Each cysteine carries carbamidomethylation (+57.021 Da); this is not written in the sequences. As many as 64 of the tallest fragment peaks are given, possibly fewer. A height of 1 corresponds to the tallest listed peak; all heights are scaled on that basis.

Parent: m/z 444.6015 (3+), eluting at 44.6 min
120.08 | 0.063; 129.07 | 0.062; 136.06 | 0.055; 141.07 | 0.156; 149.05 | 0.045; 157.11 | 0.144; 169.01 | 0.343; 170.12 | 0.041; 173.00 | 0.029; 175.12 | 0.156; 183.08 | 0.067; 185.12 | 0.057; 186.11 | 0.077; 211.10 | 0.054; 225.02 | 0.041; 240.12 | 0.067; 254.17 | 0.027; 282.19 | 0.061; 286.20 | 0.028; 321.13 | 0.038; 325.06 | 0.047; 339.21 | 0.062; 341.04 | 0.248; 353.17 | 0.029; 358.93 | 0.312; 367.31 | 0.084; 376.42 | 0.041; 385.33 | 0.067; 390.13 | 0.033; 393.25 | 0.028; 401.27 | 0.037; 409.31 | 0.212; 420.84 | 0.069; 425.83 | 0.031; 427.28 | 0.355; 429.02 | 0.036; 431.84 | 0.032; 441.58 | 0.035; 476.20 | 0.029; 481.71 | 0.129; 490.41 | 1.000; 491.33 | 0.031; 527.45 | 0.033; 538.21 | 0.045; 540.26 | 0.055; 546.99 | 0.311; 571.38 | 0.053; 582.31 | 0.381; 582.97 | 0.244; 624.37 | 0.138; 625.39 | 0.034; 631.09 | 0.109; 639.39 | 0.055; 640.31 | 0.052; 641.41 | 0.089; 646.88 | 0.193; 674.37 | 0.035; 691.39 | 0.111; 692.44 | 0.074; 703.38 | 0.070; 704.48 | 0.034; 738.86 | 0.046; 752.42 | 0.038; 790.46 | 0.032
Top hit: APALPLQPNRVR
Posterior probability: 99%
Could also be: nothing close
Modified residues: none
Molecular formula: C59H102N20O15
Calculated mass: 1330.7834 Da
Bonds covered: 7 of 11
Measured neutral mass: 1330.783 Da
Order not shown by the fragments: P5-L6, P8-V11
Fragment ions:
120.08 | 0.063 [?]; 129.07 | 0.062 [?]; 136.06 | 0.055 [?]; 141.07 | 0.156 [a(2)]; 149.05 | 0.045 [?]; 157.11 | 0.144 [y(1)-H2O]; 169.01 | 0.343 [b(2)]; 170.12 | 0.041 [?]; 173.00 | 0.029 [?]; 175.12 | 0.156 [y(1)]; 183.08 | 0.067 [?]; 185.12 | 0.057 [?]; 186.11 | 0.077 [?]; 211.10 | 0.054 [?]; 225.02 | 0.041 [?]; 240.12 | 0.067 [b(3)]; 254.17 | 0.027 [?]; 282.19 | 0.061 [?]; 286.20 | 0.028 [?]; 321.13 | 0.038 [?]; 325.06 | 0.047 [?]; 339.21 | 0.062 [?]; 341.04 | 0.248 [?]; 353.17 | 0.029 [b(4)]; 358.93 | 0.312 [?]; 367.31 | 0.084 [?]; 376.42 | 0.041 [?]; 385.33 | 0.067 [y(6)++]; 390.13 | 0.033 [?]; 393.25 | 0.028 [?]; 401.27 | 0.037 [?]; 409.31 | 0.212 [?]; 420.84 | 0.069 [?]; 425.83 | 0.031 [?]; 427.28 | 0.355 [?]; 429.02 | 0.036 [?]; 431.84 | 0.032 [?]; 441.58 | 0.035 [?]; 476.20 | 0.029 [?]; 481.71 | 0.129 [?]; 490.41 | 1.000 [y(8)++]; 491.33 | 0.031 [?]; 527.45 | 0.033 [?]; 538.21 | 0.045 [?]; 540.26 | 0.055 [?]; 546.99 | 0.311 [y(9)++]; 571.38 | 0.053 [?]; 582.31 | 0.381 [y(10)++]; 582.97 | 0.244 [?]; 624.37 | 0.138 [y(5)-NH3]; 625.39 | 0.034 [y(5)-NH3 isotope]; 631.09 | 0.109 [y(11)++]; 639.39 | 0.055 [?]; 640.31 | 0.052 [?]; 641.41 | 0.089 [y(5)]; 646.88 | 0.193 [?]; 674.37 | 0.035 [?]; 691.39 | 0.111 [b(7)]; 692.44 | 0.074 [?]; 703.38 | 0.070 [?]; 704.48 | 0.034 [?]; 738.86 | 0.046 [?]; 752.42 | 0.038 [?]; 790.46 | 0.032 [?]

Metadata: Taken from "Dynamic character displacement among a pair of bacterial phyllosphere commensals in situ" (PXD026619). Species listed for the study: Rhizobium sp. Leaf68 and Sphingomonas sp. Leaf257. Proteins were proteolysed with trypsin. Setup: Orbitrap Fusion, HCD. MS2 resolution: low (0.5 m/z tolerance).